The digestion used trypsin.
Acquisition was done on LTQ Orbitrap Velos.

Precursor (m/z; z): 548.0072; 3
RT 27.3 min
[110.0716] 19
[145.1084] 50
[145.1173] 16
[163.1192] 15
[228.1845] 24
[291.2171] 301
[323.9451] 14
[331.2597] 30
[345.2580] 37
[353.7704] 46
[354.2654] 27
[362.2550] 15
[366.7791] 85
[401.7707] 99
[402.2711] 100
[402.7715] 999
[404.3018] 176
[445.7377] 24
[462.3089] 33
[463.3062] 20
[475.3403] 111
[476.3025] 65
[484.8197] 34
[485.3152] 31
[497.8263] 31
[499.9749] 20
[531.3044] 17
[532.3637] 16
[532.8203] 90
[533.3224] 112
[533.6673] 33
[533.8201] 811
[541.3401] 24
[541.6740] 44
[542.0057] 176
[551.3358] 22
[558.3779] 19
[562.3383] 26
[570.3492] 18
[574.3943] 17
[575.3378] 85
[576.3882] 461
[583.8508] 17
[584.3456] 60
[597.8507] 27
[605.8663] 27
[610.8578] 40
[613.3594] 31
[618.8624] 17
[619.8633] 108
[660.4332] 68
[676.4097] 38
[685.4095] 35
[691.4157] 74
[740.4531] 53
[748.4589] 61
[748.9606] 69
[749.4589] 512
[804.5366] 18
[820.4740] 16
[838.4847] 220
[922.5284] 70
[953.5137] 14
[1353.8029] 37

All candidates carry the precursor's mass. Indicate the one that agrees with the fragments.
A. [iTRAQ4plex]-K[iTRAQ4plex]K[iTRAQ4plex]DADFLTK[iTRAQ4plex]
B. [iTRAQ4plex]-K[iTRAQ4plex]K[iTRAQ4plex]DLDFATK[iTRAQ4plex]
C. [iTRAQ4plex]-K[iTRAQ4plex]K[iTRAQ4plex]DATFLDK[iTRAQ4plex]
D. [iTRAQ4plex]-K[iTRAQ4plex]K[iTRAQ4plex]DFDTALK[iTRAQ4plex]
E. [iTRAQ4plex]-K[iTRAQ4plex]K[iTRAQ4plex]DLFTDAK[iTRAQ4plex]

D
Matched b and y ions per candidate: 8 for A, 9 for B, 9 for C, 16 for D and 9 for E.

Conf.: secure, 99%
Ion assignments: y1 at 291.22; b2++ at 345.26; b3++ at 402.77; y2 at 404.30; y3 at 475.34; b4++ at 476.30; b5++ at 533.82; prec-H2O+++ at 542.01; y4-H2O at 558.38; b6-H2O++ at 575.34; y4 at 576.39; b6++ at 584.35; b7-H2O++ at 610.86; y8++ at 613.36; b7++ at 619.86; b8++ at 676.41; y5 at 691.42; b3 at 804.54; y6-H2O at 820.47; y6 at 838.48; y7 at 953.51